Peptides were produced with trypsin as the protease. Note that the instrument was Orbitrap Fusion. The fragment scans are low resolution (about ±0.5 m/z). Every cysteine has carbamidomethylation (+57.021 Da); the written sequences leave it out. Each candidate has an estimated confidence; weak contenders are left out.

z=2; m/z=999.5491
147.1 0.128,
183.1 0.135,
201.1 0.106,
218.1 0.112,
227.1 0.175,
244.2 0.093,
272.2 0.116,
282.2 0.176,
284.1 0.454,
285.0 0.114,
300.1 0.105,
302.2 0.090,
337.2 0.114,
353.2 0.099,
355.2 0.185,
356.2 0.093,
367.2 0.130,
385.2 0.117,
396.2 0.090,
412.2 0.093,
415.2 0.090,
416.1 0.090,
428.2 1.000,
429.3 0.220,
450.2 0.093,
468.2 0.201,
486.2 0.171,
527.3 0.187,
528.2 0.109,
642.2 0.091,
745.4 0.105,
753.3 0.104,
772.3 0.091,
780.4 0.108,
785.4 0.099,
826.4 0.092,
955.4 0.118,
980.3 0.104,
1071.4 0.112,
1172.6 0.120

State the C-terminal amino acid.
Lysine (K).

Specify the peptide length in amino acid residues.
Residues: 18.

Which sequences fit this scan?
TSIIAINLTDWQDVPLAK (0.99)

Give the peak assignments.
  147.1 y1+
  201.1 y2-NH3+
  218.1 y2+
  284.1 b3-H2O+
  302.2 b3+
  415.2 b4+
  428.2 y4+
  429.3 y4+ isotope
  468.2 b5-H2O+
  486.2 b5+
  527.3 y5+
  753.3 y7-NH3+
  826.4 b8+
  1071.4 y9+
  1172.6 y10+

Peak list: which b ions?
b3, b4, b5 and b8.

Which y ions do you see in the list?
y1, y2, y4, y5, y9 and y10.

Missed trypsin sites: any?
Missed cleavages: none.

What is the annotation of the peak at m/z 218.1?
The identity of the m/z 218.1 peak is y2+: the last 2 residues (AK), charge 1+.